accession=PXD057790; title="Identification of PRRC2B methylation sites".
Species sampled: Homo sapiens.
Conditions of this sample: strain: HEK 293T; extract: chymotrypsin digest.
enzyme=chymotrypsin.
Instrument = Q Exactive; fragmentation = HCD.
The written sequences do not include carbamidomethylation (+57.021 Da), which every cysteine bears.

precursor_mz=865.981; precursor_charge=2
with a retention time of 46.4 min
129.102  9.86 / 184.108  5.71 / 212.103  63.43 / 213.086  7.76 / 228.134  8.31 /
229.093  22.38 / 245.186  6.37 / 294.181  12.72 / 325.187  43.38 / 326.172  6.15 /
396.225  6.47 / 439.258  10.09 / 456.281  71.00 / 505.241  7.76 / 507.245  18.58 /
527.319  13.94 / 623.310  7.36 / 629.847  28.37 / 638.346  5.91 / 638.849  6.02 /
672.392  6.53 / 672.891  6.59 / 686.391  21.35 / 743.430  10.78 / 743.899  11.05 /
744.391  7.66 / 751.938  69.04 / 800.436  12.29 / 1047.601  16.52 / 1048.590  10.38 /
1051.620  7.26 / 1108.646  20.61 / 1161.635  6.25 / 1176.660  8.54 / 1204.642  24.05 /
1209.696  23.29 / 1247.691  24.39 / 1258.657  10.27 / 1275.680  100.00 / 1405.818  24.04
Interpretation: GGNPPVTGPRSALAPNLL [high]
Molecular formula: C76H127N23O23 | Calculated monoisotopic mass: 1729.9475 Da | Intensity explained: 80% | Bond coverage: 9 of 17 | From protein: DNA-directed RNA polymerase I subunit RPA34 (POLR1G, O15446) | Position in protein: 153-170 | Species: Homo sapiens | Order not shown by the fragments: G1-N3, P5-V6, P9-L13, P15-N16
Annotation: 245.186 is y2, 456.281 is y4, 527.319 is y5, 1051.620 is y10, 1108.646 is y11, 1209.696 is y12, 1405.818 is y14, 751.938 is y15²⁺, 229.093 is b3, 623.310 is b7, 1204.642 is b13, 1275.680 is b14, 638.346 is b14²⁺, 743.899 is b16²⁺, 800.436 is b17²⁺, 439.258 is y4-NH3, 743.430 is y15-NH3²⁺, 505.241 is b6-NH3, 1258.657 is b14-NH3, 1247.691 is a14, 184.108 is internal NP-CO, 212.103 is internal NP, 228.134 is internal NL, 294.181 is internal PPV, 325.187 is internal PNL, 396.225 is internal LAPN, 638.849 is b14²⁺+i